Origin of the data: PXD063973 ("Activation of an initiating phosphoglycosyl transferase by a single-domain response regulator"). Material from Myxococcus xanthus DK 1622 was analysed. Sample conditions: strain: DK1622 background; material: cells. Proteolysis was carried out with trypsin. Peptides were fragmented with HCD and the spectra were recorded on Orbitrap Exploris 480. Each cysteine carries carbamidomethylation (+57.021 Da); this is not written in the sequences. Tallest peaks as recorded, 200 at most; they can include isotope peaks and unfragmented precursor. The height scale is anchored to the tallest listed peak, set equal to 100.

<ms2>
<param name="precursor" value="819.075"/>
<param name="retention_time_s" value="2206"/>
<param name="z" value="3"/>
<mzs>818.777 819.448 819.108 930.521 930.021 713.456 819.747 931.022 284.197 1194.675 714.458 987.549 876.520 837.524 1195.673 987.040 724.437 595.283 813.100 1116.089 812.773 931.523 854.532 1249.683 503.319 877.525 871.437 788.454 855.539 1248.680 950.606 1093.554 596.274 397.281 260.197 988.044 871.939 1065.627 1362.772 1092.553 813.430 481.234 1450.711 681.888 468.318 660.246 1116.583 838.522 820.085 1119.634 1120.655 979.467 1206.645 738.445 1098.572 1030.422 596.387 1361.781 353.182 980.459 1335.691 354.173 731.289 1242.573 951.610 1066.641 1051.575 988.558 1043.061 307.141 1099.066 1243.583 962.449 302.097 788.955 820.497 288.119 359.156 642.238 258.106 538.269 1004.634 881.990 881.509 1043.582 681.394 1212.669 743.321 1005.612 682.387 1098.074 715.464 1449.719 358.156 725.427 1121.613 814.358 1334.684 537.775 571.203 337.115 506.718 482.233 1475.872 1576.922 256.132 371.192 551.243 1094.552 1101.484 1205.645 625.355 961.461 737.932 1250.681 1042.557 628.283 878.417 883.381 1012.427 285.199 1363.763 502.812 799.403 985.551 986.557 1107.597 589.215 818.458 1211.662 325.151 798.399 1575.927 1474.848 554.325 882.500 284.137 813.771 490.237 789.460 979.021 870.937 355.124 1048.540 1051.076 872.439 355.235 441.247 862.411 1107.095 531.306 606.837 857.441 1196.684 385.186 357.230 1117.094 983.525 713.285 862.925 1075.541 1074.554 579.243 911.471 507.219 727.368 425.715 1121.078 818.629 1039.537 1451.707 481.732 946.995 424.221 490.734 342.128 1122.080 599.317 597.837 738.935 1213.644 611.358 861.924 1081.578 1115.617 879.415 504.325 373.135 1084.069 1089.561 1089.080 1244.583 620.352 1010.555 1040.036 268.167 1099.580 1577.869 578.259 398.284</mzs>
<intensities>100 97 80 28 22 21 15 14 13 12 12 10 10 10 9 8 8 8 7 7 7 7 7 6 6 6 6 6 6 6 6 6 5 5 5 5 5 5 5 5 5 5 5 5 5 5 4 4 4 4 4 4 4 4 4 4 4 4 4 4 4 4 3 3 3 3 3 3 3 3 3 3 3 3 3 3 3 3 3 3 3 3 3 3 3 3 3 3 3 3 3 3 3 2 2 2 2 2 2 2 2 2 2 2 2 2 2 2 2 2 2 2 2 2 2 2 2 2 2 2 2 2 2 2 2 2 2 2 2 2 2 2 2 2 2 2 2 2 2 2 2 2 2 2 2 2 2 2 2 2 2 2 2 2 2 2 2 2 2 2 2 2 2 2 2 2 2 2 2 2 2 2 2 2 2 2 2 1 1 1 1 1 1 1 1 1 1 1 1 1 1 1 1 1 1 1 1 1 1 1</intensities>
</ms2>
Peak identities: b3 +ALV = 284.197; b4 +I = 397.281; b5 +A = 468.318; b6 +Q = 596.387; b7 +Q = 724.437; b8 +L = 837.524; b9 +L = 950.606; b10 +D = 1065.627; b11 +E = 1194.675; b13 +PA = 1362.772; y8-H2O = 731.289; b3 13C = 285.199; b4 13C = 398.284; b8 13C = 838.522; b9 13C = 951.610; b11 13C = 1195.673; b11 13C2 = 1196.684
Candidate sequences: {"ALVIAQQLLDEPASSVADDASEAAA": "90%"}
PTMs: none
Chemical formula: C104H171N27O41
Calculated monoisotopic mass: 2454.2126 Da
Share of listed intensity explained: 10%
Protein match: Response regulator FrzS (frzS, Q1D4U9)
Position in protein: 538-562
Organism: Myxococcus xanthus
Order not shown by the fragments: A1-V3, P12-A13, S14-A25